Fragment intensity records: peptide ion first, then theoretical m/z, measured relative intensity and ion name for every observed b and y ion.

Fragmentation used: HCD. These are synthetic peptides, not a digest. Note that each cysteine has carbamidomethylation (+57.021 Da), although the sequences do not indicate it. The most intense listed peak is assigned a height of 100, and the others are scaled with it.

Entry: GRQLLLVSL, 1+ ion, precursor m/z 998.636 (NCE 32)
214.130 53 b(2)
342.188 32 b(3)
455.272 32 b(4)
568.357 58 b(5)
681.441 89 b(6)
780.509 100 b(7)
867.541 47 b(8)

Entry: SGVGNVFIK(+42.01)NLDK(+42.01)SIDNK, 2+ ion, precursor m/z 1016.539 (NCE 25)
147.113 7 y(1)
244.129 8 b(3)
261.156 34 y(2)
301.151 4 b(4)
376.183 53 y(3)
415.194 20 b(5)
489.267 18 y(4)
514.262 62 b(6)
576.299 54 y(5)
661.330 19 b(7)
686.378 3 y(11)++
746.404 41 y(6)
759.912 7 y(12)++
774.414 30 b(8)
809.446 1 y(13)++
861.431 41 y(7)
866.467 5 y(14)++
886.465 4 b(16)++
894.978 14 y(15)++
944.520 34 b(9)
974.515 26 y(8)
1058.563 9 b(10)
1088.558 77 y(9)
1171.647 14 b(11)
1258.664 100 y(10)
1286.674 8 b(12)
1371.748 51 y(11)
1456.779 11 b(13)
1518.816 85 y(12)
1543.812 3 b(14)
1617.885 10 y(13)
1656.896 3 b(15)
1771.922 4 b(16)
1788.949 1 y(15)

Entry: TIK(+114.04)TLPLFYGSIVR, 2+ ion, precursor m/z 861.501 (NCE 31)
175.119 4 y(1)
215.139 3 b(2)
457.277 45 b(3)
531.325 6 y(5)
558.325 6 b(4)
671.409 9 b(5)
694.388 8 y(6)
754.435 21 y(12)++
841.457 7 y(7)
1051.594 100 y(9)
1164.678 21 y(10)
1265.725 35 y(11)
1507.863 5 y(12)

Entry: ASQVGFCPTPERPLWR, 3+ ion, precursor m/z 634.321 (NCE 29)
159.076 2 b(2)
175.119 4 y(1)
287.135 8 b(3)
386.203 3 b(4)
477.269 2 y(7)++
571.335 1 y(4)
576.320 17 y(9)++
656.335 15 y(10)++
727.436 1 y(5)
729.869 14 y(11)++
758.380 100 y(12)++
807.914 42 y(13)++
863.922 5 b(15)++
871.943 6 y(14)++

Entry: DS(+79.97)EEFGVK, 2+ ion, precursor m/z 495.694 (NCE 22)
147.113 96 y(1)
246.181 14 y(2)
283.033 25 b(2)
303.203 67 y(3)
450.271 78 y(4)
541.118 12 b(4)
579.314 100 y(5)
708.356 62 y(6)

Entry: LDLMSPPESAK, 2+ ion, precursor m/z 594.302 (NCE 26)
147.113 3 y(1)
229.118 26 b(2)
305.182 2 y(3)
342.202 45 b(3)
358.185 3 y(7)++
423.705 1 y(8)++
473.243 5 b(4)
480.247 9 y(9)++
531.277 4 y(5)
560.275 10 b(5)
628.330 68 y(6)
715.362 100 y(7)
846.403 48 y(8)
959.487 21 y(9)
1074.514 10 y(10)